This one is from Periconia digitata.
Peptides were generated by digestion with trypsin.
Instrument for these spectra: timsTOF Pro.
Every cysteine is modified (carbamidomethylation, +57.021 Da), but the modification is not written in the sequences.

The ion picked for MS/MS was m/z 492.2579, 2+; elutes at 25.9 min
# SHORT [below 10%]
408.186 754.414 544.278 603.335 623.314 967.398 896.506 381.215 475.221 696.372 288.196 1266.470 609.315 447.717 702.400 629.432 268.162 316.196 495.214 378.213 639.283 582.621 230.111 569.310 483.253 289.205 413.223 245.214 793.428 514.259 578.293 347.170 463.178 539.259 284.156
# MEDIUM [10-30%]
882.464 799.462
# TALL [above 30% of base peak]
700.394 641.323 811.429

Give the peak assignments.
381.22 is y(3) +FSK; 544.28 is y(4) +Y; 641.32 is y(5) +P; 754.41 is y(6) +L; 811.43 is y(7) +G; 882.46 is y(8) +A; 230.11 is b(3) +TAG; 623.31 is y(5)-H2O; 793.43 is y(7)-H2O; 483.25 is p-H2O++; 268.16 is int. GLP; 408.19 is int. PYF

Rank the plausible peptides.
TAGLPYFSK
Est. probability: 99%
Next best: none

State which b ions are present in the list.
b3.